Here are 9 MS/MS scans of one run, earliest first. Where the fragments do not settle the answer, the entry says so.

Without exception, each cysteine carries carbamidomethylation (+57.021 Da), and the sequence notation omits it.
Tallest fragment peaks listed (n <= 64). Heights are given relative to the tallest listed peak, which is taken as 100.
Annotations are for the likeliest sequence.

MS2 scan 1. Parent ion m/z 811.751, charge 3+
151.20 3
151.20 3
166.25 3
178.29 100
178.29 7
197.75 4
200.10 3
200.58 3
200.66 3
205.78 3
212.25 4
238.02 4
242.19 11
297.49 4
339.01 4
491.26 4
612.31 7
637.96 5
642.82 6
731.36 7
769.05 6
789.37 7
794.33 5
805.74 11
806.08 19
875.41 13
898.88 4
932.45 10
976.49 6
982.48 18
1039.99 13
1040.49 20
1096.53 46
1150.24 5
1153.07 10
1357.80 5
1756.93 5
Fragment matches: y6 at 612.31; y13++ at 789.37; y15++ +AT at 875.41; y17++ +TL at 982.48; y18++ +D at 1039.99; y19++ +L at 1096.53; y19+++ at 731.36; y20++ +I at 1153.07; y20+++ at 769.05; b2 +KI at 242.19; prec-H2O+++ at 805.74; prec-NH3+++ at 806.08; y18++ M+1 at 1040.49
Putative peptide: KILDTLATYHEQHRDEPGPGR [strong]
Theoretical neutral mass: 2432.2197 Da | Protein: Selenocysteine-specific elongation factor (selB, P14081)

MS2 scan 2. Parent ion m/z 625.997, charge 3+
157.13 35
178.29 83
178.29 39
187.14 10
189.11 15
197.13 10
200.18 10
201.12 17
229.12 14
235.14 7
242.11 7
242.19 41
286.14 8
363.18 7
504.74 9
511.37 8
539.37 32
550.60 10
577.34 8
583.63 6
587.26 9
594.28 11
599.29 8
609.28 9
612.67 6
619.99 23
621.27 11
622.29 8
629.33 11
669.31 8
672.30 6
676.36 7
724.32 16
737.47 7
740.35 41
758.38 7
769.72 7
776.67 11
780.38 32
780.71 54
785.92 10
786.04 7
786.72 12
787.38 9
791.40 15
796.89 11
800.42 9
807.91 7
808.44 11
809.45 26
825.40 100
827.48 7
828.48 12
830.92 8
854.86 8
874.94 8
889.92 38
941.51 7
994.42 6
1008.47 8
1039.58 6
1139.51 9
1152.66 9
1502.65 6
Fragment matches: y5 at 587.26; y6 +H at 724.32; y9 +GNL at 1008.47; y9++ at 504.74; y10 +M at 1139.51; y12++ +PT at 669.31; b5 at 539.37; b7 +PT at 737.47; b10 +MGN at 1039.58; b11 +L at 1152.66; b15-NH3++ at 791.40; a5 at 511.37; prec-H2O+++ at 619.99
Putative peptide: RVALVPTMGNLHDGHMK [strong]
Theoretical neutral mass: 1874.9607 Da | Protein: Pantothenate synthetase (panC, Q8X930)

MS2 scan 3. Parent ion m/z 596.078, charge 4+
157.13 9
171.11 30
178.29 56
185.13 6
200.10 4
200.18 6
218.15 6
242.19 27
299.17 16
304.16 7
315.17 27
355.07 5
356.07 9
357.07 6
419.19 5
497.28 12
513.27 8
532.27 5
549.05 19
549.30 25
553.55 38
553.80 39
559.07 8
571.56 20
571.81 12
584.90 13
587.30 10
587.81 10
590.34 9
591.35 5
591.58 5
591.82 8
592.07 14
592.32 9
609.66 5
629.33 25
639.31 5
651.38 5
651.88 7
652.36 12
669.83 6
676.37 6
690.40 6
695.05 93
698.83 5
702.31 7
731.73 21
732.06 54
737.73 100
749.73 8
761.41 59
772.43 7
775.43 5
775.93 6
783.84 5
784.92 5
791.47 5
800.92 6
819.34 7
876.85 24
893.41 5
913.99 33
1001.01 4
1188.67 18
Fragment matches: y2 +AK at 218.15; y5 +PYI at 591.35; y7 +VT at 791.47; y11 at 1188.67; y12++ +L at 651.38; y15++ +GGQ at 772.43; y18++ +PGE at 913.99; y18+++ at 609.66; y19+++ +K at 652.36; y21+++ +GA at 695.05; y22+++ +Q at 737.73; y22++++ at 553.55; y23+++ +A at 761.41; b2 +VA at 171.11; b3 +Q at 299.17; prec-H2O++++ at 591.58; prec-NH3++++ at 591.82; y22++++ M+1 at 553.80; prec-NH3++++ M+1 at 592.07; prec-NH3++++ M+2 at 592.32; y12++ M+1 at 651.88
Putative peptide: VAQGAKPGEGGQLPGDKVTPYIAK [strong]
Theoretical neutral mass: 2380.2751 Da | Protein: Glutamate synthase [NADPH] large chain (gltB, P09831)

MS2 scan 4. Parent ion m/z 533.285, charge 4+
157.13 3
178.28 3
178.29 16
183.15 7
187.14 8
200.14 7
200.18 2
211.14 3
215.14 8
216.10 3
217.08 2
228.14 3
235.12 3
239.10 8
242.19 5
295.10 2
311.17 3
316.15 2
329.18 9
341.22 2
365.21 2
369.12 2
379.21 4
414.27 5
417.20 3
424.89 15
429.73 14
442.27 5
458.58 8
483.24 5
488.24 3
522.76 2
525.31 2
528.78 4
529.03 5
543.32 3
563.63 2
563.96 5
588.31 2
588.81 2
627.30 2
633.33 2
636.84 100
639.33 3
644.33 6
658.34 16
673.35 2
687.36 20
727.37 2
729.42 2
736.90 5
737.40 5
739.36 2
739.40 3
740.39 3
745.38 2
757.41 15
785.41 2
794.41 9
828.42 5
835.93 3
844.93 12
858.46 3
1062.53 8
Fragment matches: y3 +PPK at 341.22; y7 at 828.42; y8++ +H at 483.24; y9 +P at 1062.53; y10++ +I at 588.31; y11++ +P at 636.84; y11+++ at 424.89; y12++ +T at 687.36; y12+++ at 458.58; y13++ +V at 736.90; y14++ +D at 794.41; y15++ +T at 844.93; y15+++ at 563.63; y17+++ +NI at 639.33; b2 +IT at 215.14; b3 +N at 329.18; b4 +I at 442.27; b5 +T at 543.32; b6 +D at 658.34; b7 +V at 757.41; b8 +T at 858.46; b14++ at 737.40; y14-H2O++ at 785.41; y15-H2O++ at 835.93; b3-H2O at 311.17; b5-H2O at 525.31; b7-H2O at 739.40; b7-NH3 at 740.39; a2 at 187.14; a4 at 414.27; a7 at 729.42; prec-H2O++++ at 528.78; prec-NH3++++ at 529.03; int PI-CO at 183.15; int NI-CO at 200.14; int PI at 211.14; int TN at 216.10; int TD at 217.08; int NI at 228.14; int PH at 235.12; int TDV at 316.15; int TDVT at 417.20; y10++ M+1 at 588.81
Putative peptide: ITNITDVTPIPHNGCRPPK [very strong]
Theoretical neutral mass: 2129.1052 Da | Protein: Small ribosomal subunit protein uS11 (rpsK, P0A7S1)

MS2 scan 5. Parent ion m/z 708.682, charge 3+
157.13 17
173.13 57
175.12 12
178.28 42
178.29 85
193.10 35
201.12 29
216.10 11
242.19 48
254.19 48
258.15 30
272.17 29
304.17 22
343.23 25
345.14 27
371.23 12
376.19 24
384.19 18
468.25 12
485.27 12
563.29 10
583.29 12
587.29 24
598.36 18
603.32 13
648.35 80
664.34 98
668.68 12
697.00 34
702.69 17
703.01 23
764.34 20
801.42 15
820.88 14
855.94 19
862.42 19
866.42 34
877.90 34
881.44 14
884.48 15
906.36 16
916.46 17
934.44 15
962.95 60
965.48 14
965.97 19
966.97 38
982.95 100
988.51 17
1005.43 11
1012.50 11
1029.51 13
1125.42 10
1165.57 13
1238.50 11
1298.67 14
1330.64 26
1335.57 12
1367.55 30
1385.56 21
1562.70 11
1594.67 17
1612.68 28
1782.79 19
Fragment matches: y1 +R at 175.12; y7 at 881.44; y9 +HF at 1165.57; y9++ at 583.29; y17++ at 965.48; y4-NH3 at 485.27; prec-NH3+++ at 703.01; y17++ M+1 at 965.97
Putative peptide: GHGHAASDIIHFTDYVVER [weak]

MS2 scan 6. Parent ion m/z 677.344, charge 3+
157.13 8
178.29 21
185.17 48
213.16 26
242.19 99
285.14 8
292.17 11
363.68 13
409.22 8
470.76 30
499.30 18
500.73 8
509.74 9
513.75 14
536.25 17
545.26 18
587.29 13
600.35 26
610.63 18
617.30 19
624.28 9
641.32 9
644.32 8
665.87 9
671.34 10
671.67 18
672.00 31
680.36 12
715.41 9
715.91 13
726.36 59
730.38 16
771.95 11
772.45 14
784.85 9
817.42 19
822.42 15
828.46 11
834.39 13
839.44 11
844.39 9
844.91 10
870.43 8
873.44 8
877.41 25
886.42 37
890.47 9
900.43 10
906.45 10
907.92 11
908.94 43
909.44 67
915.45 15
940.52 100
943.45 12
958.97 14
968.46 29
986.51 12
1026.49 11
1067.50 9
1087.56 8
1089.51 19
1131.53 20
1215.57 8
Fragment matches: y6 at 726.36; y6++ at 363.68; y7 +L at 839.44; y8 +F at 986.51; y9 +T at 1087.56; y15++ at 873.44; b2 +HF at 285.14; b7 at 844.39; b8 +V at 943.45; y7-NH3 at 822.42; b9-H2O at 1026.49; b9-H2O++ at 513.75; b10-H2O++ at 587.29; prec-H2O+++ at 671.34; prec-H2O+++ M+1 at 671.67
Putative peptide: HFTVETEVTFLPTHTDR [strong]
Theoretical neutral mass: 2028.9905 Da | Protein: Bifunctional uridylyltransferase/uridylyl-removing enzyme (glnD, Q8X8Y6)
Likely also present: LVEYHQM(+15.99)TAPLIGYYSK, 3+, precursor 677.01. Ions: b2 at 213.16; y5 at 617.30; y6 at 730.38; y8 at 940.52; b9 at 1089.51

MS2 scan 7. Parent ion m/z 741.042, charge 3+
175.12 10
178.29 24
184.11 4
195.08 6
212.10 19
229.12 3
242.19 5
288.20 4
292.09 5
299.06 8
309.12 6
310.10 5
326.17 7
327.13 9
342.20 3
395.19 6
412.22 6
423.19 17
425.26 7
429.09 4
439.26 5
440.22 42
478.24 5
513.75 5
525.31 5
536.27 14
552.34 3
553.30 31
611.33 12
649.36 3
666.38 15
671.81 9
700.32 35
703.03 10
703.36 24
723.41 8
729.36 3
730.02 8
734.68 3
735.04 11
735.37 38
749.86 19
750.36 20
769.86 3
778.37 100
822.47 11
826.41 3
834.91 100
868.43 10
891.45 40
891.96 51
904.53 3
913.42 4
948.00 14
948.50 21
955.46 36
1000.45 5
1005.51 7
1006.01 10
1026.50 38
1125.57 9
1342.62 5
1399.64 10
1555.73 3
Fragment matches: y1 +R at 175.12; y2 +I at 288.20; y3 +H at 425.26; y5 +GE at 611.33; y7 +QE at 868.43; y8 +S at 955.46; y8++ at 478.24; y9 +A at 1026.50; y9++ at 513.75; y10 +V at 1125.57; y12 +GC at 1342.62; y12++ at 671.81; y13 +G at 1399.64; y13++ at 700.32; y14++ +V at 749.86; y15 +G at 1555.73; y15++ at 778.37; y16++ +I at 834.91; y17++ +I at 891.45; y18++ +L at 948.00; y19++ +D at 1005.51; y20+++ +P at 703.03; b2 +NP at 212.10; b3 +D at 327.13; b4 +L at 440.22; b5 +I at 553.30; b6 +I at 666.38; b7 +G at 723.41; b8 +V at 822.47; b2-NH3 at 195.08; b3-H2O at 309.12; b3-NH3 at 310.10; b4-NH3 at 423.19; b5-NH3 at 536.27; b6-NH3 at 649.36; a2 at 184.11; a4 at 412.22; a5 at 525.31; prec-H2O+++ at 735.04; prec-NH3+++ at 735.37; int DL at 229.12; int PDL at 326.17; int DLI at 342.20; int PDLI at 439.26; int PDLII at 552.34; y20+++ M+1 at 703.36; y14++ M+1 at 750.36; y17++ M+1 at 891.96; y18++ M+1 at 948.50; y19++ M+1 at 1006.01
Putative peptide: NPDLIIGVGGCVASQEGEHIR [very strong]
Theoretical neutral mass: 2220.0957 Da | Protein: tRNA-2-methylthio-N(6)-dimethylallyladenosine synthase (miaB, P0AEI3)

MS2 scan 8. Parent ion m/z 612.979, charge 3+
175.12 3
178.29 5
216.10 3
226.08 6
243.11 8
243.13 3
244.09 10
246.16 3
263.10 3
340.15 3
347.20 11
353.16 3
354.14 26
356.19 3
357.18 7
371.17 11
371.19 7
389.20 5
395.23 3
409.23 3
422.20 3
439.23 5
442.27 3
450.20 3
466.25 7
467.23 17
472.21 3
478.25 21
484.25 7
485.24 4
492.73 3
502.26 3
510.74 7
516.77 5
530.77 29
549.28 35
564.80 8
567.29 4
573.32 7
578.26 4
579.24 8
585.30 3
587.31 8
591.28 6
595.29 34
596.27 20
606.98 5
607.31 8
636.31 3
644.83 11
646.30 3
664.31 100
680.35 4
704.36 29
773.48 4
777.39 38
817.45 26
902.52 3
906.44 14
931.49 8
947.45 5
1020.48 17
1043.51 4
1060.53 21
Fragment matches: y1 +R at 175.12; y2 +A at 246.16; y3 +T at 347.20; y4 +M at 478.25; y5 +A at 549.28; y6 +D at 664.31; y7 +L at 777.39; y7++ at 389.20; y8 +E at 906.44; y9 +N at 1020.48; y9++ at 510.74; y10++ +I at 567.29; b2 +FD at 263.10; b5 +KEA at 591.28; b6 +L at 704.36; b7 +I at 817.45; b7++ at 409.23; b8 +N at 931.49; b8++ at 466.25; b9 +E at 1060.53; b9++ at 530.77; b10++ +L at 587.31; b11++ +D at 644.83; b12++ +A at 680.35; y6-H2O at 646.30; b9-NH3 at 1043.51; b11-NH3++ at 636.31; prec-H2O+++ at 606.98; prec-NH3+++ at 607.31; int NE-CO at 216.10; int NE-H2O at 226.08; int EL at 243.13; int NE at 244.09; int INE at 357.18; int KEAL at 442.27; int NELD at 472.21
Putative peptide: FDKEALINELDAMTAR [very strong]
Theoretical neutral mass: 1835.9087 Da | Protein: Putative dehydratase subunit YjiM (yjiM, P39384)

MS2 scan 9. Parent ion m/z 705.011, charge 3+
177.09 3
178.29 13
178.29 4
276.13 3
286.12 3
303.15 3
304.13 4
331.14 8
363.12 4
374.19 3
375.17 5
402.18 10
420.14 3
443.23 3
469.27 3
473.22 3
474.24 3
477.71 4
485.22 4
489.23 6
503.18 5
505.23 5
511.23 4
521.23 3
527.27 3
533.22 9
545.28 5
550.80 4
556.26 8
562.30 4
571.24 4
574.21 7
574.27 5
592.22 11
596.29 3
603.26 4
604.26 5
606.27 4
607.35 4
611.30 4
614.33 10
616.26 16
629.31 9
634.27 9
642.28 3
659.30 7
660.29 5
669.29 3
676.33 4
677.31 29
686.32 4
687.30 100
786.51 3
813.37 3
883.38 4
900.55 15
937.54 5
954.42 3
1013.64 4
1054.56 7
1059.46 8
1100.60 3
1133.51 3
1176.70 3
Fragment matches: y2 +AS at 177.09; y5 +PSQ at 489.23; y11 at 1059.46; b3 +GFA at 276.13; b6 +PQL at 614.33; b10 at 1054.56
Putative peptide: GFAPQLPETLPGTDEAPSQAS [strong]
Theoretical neutral mass: 2112.0011 Da | Protein: Chromosome partition protein MukB (mukB, P22523)
Likely also present: LNKEPIIEYLNSNIVLLK, 3+, precursor 705.08. Ions: y7 at 786.51; y8 at 900.55; b8 at 937.54; y9 at 1013.64; b9 at 1100.60; y10 at 1176.70

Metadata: The sample was taken from Escherichia coli. Sample details: fraction: peptide SEC fraction 9. The digest was prepared with trypsin. Instrument and fragmentation method: Orbitrap Fusion Lumos, HCD.